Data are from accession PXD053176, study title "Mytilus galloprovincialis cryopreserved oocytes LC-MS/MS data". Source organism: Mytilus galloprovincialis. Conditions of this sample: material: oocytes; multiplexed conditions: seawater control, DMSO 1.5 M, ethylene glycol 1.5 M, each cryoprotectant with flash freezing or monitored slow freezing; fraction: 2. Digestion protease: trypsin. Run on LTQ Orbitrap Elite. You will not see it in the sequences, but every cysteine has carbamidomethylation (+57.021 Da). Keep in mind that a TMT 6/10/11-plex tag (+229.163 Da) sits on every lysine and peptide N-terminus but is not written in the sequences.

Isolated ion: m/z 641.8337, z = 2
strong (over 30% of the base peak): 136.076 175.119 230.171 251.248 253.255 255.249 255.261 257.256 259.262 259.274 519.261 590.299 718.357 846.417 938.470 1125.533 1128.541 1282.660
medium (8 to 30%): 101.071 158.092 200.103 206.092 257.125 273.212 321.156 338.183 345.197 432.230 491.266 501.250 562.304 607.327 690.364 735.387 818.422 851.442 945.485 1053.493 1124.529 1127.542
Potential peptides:
* DSSAQQVYR (99%)
Elemental formula: C51[13C]4H88N15[15N]O19 | Bond coverage: 8 of 8 | Protein: P-type domain-containing protein (MGAL_10B065708, A0A8B6BVP7) | Taxon: Mytilus galloprovincialis | Precursor neutral mass: 1281.653 Da
Peak assignments: 101.071 is imm Q, 136.076 is imm Y, 158.092 is y1-NH3, 175.119 is y1, 230.171 is whole tag, 321.156 is y2-NH3, 338.183 is y2, 345.197 is b1, 432.230 is b2, 491.266 is a3, 501.250 is b3-H2O, 519.261 is b3, 562.304 is a4, 590.299 is b4, 690.364 is a5, 718.357 is b5, 818.422 is a6, 846.417 is b6, 851.442 is y7, 938.470 is y8, 945.485 is b7, 1282.660 is p